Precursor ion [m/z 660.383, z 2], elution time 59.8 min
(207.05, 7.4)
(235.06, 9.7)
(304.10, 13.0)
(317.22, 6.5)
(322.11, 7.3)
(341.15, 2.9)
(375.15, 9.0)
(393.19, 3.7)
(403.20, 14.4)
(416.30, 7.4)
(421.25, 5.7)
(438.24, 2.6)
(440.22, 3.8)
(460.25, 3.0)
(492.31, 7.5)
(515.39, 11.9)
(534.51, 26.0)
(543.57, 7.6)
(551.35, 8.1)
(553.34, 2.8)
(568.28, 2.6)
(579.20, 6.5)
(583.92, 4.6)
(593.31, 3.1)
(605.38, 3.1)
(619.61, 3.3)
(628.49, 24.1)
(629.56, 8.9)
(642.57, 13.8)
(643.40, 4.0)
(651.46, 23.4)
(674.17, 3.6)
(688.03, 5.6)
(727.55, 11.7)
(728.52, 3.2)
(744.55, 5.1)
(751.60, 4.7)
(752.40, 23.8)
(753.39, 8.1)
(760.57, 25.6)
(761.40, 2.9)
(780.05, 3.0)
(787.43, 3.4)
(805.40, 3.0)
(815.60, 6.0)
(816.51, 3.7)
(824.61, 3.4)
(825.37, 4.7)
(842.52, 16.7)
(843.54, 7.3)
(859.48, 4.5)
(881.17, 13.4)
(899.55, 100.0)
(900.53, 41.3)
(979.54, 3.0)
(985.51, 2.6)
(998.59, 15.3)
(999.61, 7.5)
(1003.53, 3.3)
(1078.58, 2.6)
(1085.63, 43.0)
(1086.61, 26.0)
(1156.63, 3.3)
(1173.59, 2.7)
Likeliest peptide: YASVGDVIVVAVK
Conf.: confident
PTMs: none
Monoisotopic mass: 1318.7497 Da
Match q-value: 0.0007
Measured neutral mass: 1318.751 Da
Stretches of unproven order: Y1-A2, A11-V12
Peak annotations: 317.22 -> y3; 416.30 -> y4; 515.39 -> y5; 628.49 -> y6; 727.55 -> y7; 842.52 -> y8; 899.55 -> y9; 998.59 -> y10; 1085.63 -> y11; 235.06 -> b2; 322.11 -> b3; 421.25 -> b4; 593.31 -> b6; 805.40 -> b8; 1003.53 -> b10; 1173.59 -> b12; 824.61 -> y8-H2O; 534.51 -> y11-H2O²⁺; 304.10 -> b3-H2O; 403.20 -> b4-H2O; 460.25 -> b5-H2O; 787.43 -> b8-H2O; 985.51 -> b10-H2O; 207.05 -> a2; 393.19 -> a4; 651.46 -> parent-H2O²⁺; 629.56 -> y6 iso1; 728.52 -> y7 iso1; 843.54 -> y8 iso1; 900.53 -> y9 iso1; 999.61 -> y10 iso1; 1086.61 -> y11 iso1

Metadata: Enzymatic digestion was performed using trypsin. Mass spectrometer: LTQ Orbitrap Velos. Fragmentation method: CID. Fragment m/z values are accurate only to about 0.5.